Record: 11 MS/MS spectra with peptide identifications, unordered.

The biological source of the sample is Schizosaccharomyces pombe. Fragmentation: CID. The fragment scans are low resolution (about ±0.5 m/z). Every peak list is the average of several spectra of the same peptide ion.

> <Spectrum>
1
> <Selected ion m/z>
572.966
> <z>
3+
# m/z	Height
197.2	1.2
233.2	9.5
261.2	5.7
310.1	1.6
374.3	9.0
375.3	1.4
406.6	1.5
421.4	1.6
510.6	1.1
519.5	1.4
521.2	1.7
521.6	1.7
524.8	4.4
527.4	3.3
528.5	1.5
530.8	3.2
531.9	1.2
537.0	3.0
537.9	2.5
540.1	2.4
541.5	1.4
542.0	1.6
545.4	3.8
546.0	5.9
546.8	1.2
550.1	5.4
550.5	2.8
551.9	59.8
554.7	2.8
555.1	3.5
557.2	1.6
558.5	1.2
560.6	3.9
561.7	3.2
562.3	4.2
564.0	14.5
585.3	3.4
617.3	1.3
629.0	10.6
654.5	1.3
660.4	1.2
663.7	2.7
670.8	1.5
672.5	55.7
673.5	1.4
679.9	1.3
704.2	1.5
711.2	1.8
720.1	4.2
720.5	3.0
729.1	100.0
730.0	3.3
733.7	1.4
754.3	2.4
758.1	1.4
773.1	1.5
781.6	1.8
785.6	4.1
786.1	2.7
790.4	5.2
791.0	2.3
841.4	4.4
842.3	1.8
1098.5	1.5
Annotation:
- 754.3: y6+
- 841.4: y7+ +S
- 550.1: y10++ +GSI
- 585.3: y11++ +A
- 629.0: y12++ +S
- 672.5: y13++ +S
- 729.1: y14++ +I
- 785.6: y15++ +I
- 261.2: b2+ +M[Oxidation]I
- 374.3: b3+ +I
- 720.1: y14-H2O++
- 233.2: a2+
- 375.3: b3+ iso1
- 842.3: y7+ iso1
Best hit: M[Oxidation]IISSAGSISHEELVK
Estimated probability: 99%
Other contenders: none in contention
Mods: oxidation on M1
Chemical formula: C73H125N19O26S
Explained intensity: 54%
Cleavages seen: 8 of 15

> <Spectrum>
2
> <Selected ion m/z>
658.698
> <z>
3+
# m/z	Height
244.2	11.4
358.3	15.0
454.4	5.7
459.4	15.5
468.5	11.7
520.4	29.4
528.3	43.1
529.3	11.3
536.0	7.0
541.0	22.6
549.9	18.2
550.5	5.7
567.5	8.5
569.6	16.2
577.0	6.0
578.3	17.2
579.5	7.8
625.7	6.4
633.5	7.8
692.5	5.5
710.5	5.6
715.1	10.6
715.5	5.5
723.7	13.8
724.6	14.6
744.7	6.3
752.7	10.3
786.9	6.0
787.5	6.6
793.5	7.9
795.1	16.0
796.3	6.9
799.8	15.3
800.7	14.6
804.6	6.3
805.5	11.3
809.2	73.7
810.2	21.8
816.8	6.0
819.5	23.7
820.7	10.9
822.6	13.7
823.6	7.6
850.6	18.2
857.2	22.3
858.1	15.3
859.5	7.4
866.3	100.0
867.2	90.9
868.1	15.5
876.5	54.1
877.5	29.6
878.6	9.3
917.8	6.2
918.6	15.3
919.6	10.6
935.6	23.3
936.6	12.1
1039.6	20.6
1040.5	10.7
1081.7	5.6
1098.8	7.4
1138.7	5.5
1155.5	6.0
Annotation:
- 244.2: y2+ +PK
- 358.3: y3+ +N
- 528.3: y5+ +GL
- 819.5: y7+ +YQ
- 876.5: y8+ +G
- 1039.6: y9+ +Y
- 520.4: y9++
- 577.0: y10++ +L
- 633.5: y11++ +I
- 822.6: b7+
- 935.6: b8+ +L
- 468.5: b8++
- 1098.8: b9+ +Y
- 549.9: b9++
- 752.7: b13++
- 809.2: b14++ +L
- 866.3: b15++ +N
- 454.4: y4-NH3+
- 859.5: y8-NH3+
- 692.5: b6-NH3+
- 804.6: b7-H2O+
- 805.5: b7-NH3+
- 918.6: b8-NH3+
- 459.4: b8-H2O++
- 1081.7: b9-NH3+
- 541.0: b9-H2O++
- 1138.7: b10-NH3+
- 569.6: b10-H2O++
- 715.1: b12-H2O++
- 857.2: b15-H2O++
- 529.3: y5+ iso1
- 823.6: b7+ iso1
- 877.5: y8+ iso1
- 919.6: b8-NH3+ iso1
- 936.6: b8+ iso1
- 1040.5: y9+ iso1
Best hit: QLPRVDILYGYQGLNPK
Estimated probability: 99%
Other contenders: none in contention
Mods: none
Chemical formula: C91H144N24O25
Explained intensity: 65%
Cleavages seen: 9 of 16

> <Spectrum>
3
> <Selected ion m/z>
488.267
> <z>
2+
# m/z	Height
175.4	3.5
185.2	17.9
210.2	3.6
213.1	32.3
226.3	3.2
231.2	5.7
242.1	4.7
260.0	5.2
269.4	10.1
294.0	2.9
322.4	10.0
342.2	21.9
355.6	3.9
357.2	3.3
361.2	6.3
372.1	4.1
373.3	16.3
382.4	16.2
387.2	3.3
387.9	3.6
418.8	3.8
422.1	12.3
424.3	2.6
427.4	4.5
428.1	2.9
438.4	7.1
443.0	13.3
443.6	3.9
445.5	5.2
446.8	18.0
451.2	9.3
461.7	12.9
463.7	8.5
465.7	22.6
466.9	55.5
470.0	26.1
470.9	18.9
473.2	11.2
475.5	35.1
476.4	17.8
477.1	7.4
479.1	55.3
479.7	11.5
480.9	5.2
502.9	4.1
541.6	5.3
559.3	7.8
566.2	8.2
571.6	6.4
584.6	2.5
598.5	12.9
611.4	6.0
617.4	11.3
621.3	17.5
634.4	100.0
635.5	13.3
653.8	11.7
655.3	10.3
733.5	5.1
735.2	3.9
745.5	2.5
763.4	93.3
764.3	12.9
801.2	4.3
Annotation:
- 322.4: y2+ +FR
- 269.4: y4++ +SQ
- 634.4: y5+ +P
- 763.4: y6+ +E
- 382.4: y6++
- 213.1: b2+ +LV
- 342.2: b3+ +E
- 617.4: y5-NH3+
- 745.5: y6-H2O+
- 185.2: a2+
- 479.1: precursor-H2O++
- 635.5: y5+ iso1
- 764.3: y6+ iso1
Best hit: LVEPSQFR
Estimated probability: 95%
Other contenders: none in contention
Mods: none
Chemical formula: C44H70N12O13
Explained intensity: 45%
Cleavages seen: 4 of 7

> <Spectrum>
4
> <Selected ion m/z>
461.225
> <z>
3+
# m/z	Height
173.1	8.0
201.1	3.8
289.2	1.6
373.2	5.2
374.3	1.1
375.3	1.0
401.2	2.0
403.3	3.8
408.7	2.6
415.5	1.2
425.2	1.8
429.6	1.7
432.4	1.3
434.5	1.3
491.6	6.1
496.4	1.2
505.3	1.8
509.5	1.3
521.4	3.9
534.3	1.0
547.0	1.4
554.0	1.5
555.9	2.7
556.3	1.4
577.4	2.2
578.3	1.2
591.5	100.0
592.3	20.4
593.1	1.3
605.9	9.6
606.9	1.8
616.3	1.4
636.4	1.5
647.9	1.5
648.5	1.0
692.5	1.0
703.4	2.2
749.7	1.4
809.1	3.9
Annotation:
- 373.2: y3+ +PEK
- 491.6: y8++
- 555.9: y9++ +E
- 591.5: y10++ +A
- 201.1: b2+ +SL
- 401.2: b4+ +AE
- 173.1: a2+
- 374.3: y3+ iso1
Best hit: SLAEIHDQDPEK
Estimated probability: 99%
Other contenders: none in contention
Mods: none
Chemical formula: C58H92N16O23
Explained intensity: 62%
Cleavages seen: 4 of 11

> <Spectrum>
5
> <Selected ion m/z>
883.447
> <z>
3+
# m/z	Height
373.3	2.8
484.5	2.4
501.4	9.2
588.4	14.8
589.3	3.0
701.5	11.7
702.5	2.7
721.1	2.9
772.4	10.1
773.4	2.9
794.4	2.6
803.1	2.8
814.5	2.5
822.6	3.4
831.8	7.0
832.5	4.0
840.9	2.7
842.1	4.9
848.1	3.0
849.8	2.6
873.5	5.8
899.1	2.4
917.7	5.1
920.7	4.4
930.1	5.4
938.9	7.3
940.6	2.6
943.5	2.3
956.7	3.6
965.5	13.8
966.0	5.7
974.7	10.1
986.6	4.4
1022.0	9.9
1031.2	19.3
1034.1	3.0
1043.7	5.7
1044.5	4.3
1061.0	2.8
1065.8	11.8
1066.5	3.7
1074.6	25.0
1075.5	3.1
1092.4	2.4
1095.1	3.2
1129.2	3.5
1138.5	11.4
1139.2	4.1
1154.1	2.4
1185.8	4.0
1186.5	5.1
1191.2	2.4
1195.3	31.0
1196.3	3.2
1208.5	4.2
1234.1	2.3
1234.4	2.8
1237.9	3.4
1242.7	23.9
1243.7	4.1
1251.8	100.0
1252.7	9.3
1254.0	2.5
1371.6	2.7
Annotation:
- 373.3: y3+ +LIK
- 501.4: y4+ +Q
- 588.4: y5+ +S
- 701.5: y6+ +L
- 772.4: y7+ +A
- 873.5: y8+ +T
- 986.6: y9+ +L
- 1043.7: y10+ +G
- 1208.5: b10+
- 1371.6: b11+ +Y
- 974.7: b17++
- 1031.2: b18++ +L
- 1074.6: b19++ +S
- 1138.5: b20++ +Q
- 1195.3: b21++ +L
- 1251.8: b22++ +I
- 965.5: b17-H2O++
- 1022.0: b18-H2O++
- 1065.8: b19-H2O++
- 589.3: y5+ iso1
- 702.5: y6+ iso1
- 773.4: y7+ iso1
- 1044.5: y10+ iso1
Best hit: M[Oxidation]AFVDDREDIYSFGLTALSQLIK
Estimated probability: 99%
Other contenders: none in contention
Mods: oxidation on M1
Chemical formula: C119H186N28O38S
Explained intensity: 65%
Cleavages seen: 12 of 22

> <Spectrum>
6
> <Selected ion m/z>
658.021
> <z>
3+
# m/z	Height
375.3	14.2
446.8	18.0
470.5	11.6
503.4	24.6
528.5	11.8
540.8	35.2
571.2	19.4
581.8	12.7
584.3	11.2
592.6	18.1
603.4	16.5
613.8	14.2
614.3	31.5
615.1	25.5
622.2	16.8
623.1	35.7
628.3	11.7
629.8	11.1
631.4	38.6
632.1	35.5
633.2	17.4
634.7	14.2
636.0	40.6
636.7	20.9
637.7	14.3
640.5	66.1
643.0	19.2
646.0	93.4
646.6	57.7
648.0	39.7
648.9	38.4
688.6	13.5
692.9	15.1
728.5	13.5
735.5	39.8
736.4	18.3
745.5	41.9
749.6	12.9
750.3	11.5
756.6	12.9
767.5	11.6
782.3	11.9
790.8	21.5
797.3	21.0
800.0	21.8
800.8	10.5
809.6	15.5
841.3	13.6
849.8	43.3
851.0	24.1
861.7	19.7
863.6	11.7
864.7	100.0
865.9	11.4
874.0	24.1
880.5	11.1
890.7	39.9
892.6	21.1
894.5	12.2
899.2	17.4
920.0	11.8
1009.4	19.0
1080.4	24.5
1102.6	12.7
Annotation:
- 375.3: y3+ +TVR
- 503.4: y4+ +Q
- 688.6: y6+ +NA
- 745.5: y7+ +G
- 892.6: y8+ +F
- 603.4: y11++ +LEA
- 571.2: b5+
- 767.5: b7+ +PV
- 880.5: b8+ +L
- 540.8: b10++ +EA
- 614.3: b11++ +F
- 643.0: b12++ +G
- 735.5: b14++ +NA
- 849.8: b16++ +QT
- 728.5: y7-NH3+
- 863.6: b8-NH3+
- 890.7: b17-H2O++
- 749.6: b7-H2O+ or y14-H2O++
Best hit: ILETNPVLEAFGNAQTVR
Estimated probability: 99%
Other contenders: none in contention
Mods: none
Chemical formula: C87H142N24O28
Explained intensity: 27%
Cleavages seen: 9 of 17

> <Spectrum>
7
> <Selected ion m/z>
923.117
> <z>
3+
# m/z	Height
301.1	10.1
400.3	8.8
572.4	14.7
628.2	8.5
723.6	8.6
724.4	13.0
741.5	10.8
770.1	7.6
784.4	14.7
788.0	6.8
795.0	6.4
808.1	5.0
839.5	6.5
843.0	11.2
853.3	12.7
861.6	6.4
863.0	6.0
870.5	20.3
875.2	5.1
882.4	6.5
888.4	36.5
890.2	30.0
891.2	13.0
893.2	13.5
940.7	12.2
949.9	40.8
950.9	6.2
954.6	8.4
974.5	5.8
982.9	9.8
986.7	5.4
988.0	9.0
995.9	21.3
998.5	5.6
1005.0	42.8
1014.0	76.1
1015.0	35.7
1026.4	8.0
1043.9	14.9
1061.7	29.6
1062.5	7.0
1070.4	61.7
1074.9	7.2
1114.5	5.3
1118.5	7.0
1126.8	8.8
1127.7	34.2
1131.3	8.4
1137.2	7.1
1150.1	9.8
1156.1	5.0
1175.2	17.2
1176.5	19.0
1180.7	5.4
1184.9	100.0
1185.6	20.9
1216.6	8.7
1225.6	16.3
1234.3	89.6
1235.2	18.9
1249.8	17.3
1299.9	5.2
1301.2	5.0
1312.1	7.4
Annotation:
- 572.4: y4+
- 784.4: y6+ +PD
- 949.9: y16++
- 1014.0: y17++ +E
- 1070.4: y18++ +L
- 1184.9: y20++ +DL
- 1234.3: y21++ +V
- 301.1: b2+ +NW
- 400.3: b3+ +V
- 628.2: b5+ +DL
- 741.5: b6+ +L
- 870.5: b7+ +E
- 890.2: y15-H2O++
- 940.7: y16-H2O++
- 1005.0: y17-H2O++
- 723.6: b6-H2O+
- 724.4: b6-NH3+
- 954.6: b8-NH3+
- 1061.7: y8+ or y18-H2O++
Best hit: NWVDLLETPSTVIHTNYPDSFYR
Estimated probability: 90%
Other contenders: none in contention
Mods: none
Chemical formula: C127H183N31O39
Explained intensity: 54%
Cleavages seen: 7 of 22

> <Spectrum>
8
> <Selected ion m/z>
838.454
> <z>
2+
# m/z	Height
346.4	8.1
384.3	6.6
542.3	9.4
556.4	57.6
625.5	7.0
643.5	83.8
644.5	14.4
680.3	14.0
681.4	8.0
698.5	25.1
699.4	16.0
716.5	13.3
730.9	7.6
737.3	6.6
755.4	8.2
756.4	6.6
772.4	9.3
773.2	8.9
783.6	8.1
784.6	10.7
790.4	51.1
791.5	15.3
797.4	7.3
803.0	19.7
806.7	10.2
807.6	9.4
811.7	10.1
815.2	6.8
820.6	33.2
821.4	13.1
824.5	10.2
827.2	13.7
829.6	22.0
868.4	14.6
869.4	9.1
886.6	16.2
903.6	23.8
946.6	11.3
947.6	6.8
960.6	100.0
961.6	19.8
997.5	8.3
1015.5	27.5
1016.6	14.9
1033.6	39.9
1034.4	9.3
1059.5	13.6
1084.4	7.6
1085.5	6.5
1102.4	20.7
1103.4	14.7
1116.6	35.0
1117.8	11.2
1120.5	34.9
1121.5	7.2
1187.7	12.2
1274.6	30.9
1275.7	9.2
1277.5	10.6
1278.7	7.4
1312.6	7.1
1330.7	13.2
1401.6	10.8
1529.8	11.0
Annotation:
- 346.4: y3+ +AQK
- 556.4: y5+ +PL
- 643.5: y6+ +S
- 790.4: y7+ +F
- 903.6: y8+ +L
- 960.6: y9+ +G
- 1059.5: y10+ +V
- 1116.6: y11+ +G
- 1187.7: y12+ +A
- 1274.6: y13+ +S
- 730.9: y15++ +SV
- 716.5: b8+
- 886.6: b10+ +GL
- 1033.6: b11+ +F
- 1120.5: b12+ +S
- 1330.7: b14+ +PL
- 1401.6: b15+ +A
- 1529.8: b16+ +Q
- 625.5: y6-H2O+
- 384.3: b4-H2O+
- 542.3: b6-H2O+
- 698.5: b8-H2O+
- 755.4: b9-H2O+
- 868.4: b10-H2O+
- 1015.5: b11-H2O+
- 1312.6: b14-H2O+
- 772.4: y7-H2O+ or y16-H2O++
- 829.6: precursor-H2O++
- 644.5: y6+ iso1
- 791.5: y7+ iso1
- 869.4: b10-H2O+ iso1
- 961.6: y9+ iso1
- 1034.4: b11+ iso1
- 1121.5: b12+ iso1
- 1275.7: y13+ iso1
Best hit: NTSVSAGVGLFSPLAQK
Estimated probability: 99%
Other contenders: none in contention
Mods: none
Chemical formula: C74H122N20O24
Explained intensity: 70%
Cleavages seen: 13 of 16

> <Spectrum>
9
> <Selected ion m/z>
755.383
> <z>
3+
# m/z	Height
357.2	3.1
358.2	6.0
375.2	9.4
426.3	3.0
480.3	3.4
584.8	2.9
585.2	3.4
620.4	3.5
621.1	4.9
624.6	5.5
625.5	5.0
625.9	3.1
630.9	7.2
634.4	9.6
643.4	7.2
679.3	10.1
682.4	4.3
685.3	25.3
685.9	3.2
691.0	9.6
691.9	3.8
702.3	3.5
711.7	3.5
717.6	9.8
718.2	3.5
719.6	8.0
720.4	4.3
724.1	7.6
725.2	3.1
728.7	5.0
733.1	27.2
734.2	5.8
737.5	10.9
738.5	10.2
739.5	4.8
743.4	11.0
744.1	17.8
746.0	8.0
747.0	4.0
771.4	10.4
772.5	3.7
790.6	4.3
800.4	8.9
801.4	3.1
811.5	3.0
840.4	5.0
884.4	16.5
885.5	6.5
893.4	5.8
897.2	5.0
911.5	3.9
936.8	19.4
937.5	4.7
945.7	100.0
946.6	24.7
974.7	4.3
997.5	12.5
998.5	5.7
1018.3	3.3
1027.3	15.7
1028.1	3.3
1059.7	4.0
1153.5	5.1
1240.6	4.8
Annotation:
- 480.3: y4+
- 643.4: y5+ +Y
- 771.4: y6+ +Q
- 884.4: y7+ +L
- 997.5: y8+ +L
- 1240.6: y11+ +SGV
- 733.1: y13++ +SH
- 790.6: y14++ +D
- 897.2: y16++ +NV
- 945.7: y17++ +P
- 1027.3: y18++ +Y
- 717.6: y19+++ +P
- 375.2: b3+ +NPY
- 685.3: b6+ +PNV
- 800.4: b7+ +D
- 584.8: b11++
- 634.4: b12++ +V
- 691.0: b13++ +L
- 811.5: b15++ +LQ
- 1059.7: b19++
- 357.2: b3-H2O+
- 358.2: b3-NH3+
- 772.5: y6+ iso1
- 801.4: b7+ iso1
- 885.5: y7+ iso1
- 998.5: y8+ iso1
Best hit: NPYPNVDSHSGVLLQYYGLK
Estimated probability: 99%
Other contenders: none in contention
Mods: none
Chemical formula: C104H154N26O31
Explained intensity: 56%
Cleavages seen: 14 of 19

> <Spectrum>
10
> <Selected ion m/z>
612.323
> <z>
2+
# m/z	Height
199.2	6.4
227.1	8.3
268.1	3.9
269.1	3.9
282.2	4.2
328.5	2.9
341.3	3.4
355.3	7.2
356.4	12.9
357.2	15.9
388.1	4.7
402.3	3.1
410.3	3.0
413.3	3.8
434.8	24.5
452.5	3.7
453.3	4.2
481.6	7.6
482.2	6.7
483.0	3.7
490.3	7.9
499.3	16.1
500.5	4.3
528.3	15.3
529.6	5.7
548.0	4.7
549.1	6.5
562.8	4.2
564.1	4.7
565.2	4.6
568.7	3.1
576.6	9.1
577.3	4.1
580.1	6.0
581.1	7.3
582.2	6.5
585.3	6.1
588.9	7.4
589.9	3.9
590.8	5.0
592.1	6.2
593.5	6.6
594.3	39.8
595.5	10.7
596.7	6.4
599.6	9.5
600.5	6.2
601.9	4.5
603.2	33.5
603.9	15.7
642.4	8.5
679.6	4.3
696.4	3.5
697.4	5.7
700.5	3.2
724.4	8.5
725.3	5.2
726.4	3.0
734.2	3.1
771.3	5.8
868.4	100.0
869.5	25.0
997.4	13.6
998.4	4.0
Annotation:
- 528.3: y5+
- 642.4: y6+ +N
- 771.3: y7+ +E
- 868.4: y8+ +P
- 434.8: y8++
- 997.4: y9+ +E
- 499.3: y9++
- 227.1: b2+ +LL
- 356.4: b3+ +E
- 453.3: b4+ +P
- 696.4: b6+ +EN
- 413.3: y4-H2O+
- 199.2: a2+
- 603.2: precursor-H2O++
- 869.5: y8+ iso1
- 998.4: y9+ iso1
Best hit: LLEPENPNAAR
Estimated probability: 99%
Other contenders: none in contention
Mods: none
Chemical formula: C52H86N16O18
Explained intensity: 48%
Cleavages seen: 5 of 10

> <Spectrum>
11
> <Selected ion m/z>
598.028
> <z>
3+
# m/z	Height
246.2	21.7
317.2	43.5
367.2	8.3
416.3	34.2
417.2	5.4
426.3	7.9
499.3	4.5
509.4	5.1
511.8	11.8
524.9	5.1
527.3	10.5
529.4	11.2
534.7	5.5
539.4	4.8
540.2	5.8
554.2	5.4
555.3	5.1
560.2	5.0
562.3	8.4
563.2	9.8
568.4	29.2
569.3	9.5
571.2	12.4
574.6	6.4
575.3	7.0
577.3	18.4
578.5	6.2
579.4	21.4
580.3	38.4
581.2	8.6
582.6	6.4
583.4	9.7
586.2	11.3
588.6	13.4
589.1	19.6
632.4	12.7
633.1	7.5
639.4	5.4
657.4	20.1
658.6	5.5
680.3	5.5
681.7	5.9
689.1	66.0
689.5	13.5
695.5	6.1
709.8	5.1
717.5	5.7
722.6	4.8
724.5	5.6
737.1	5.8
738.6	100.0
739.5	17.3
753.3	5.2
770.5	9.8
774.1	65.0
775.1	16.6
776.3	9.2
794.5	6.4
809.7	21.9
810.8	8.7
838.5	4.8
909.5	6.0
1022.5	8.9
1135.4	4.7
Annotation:
- 246.2: y2+ +AR
- 317.2: y3+ +A
- 416.3: y4+ +V
- 529.4: y5+ +L
- 657.4: y6+ +Q
- 770.5: y7+ +I
- 426.3: b4+
- 527.3: b5+ +T
- 695.5: b7+ +PA
- 794.5: b8+ +V
- 909.5: b9+ +D
- 1022.5: b10+ +L
- 511.8: b10++
- 568.4: b11++ +I
- 632.4: b12++ +Q
- 689.1: b13++ +L
- 738.6: b14++ +V
- 774.1: b15++ +A
- 809.7: b16++ +A
- 639.4: y6-H2O+
- 509.4: b5-H2O+
- 417.2: y4+ iso1
- 658.6: y6+ iso1
Best hit: IQAITPAVDLIQLVAAR
Estimated probability: 99%
Other contenders: none in contention
Mods: none
Chemical formula: C81H142N22O23
Explained intensity: 57%
Cleavages seen: 12 of 16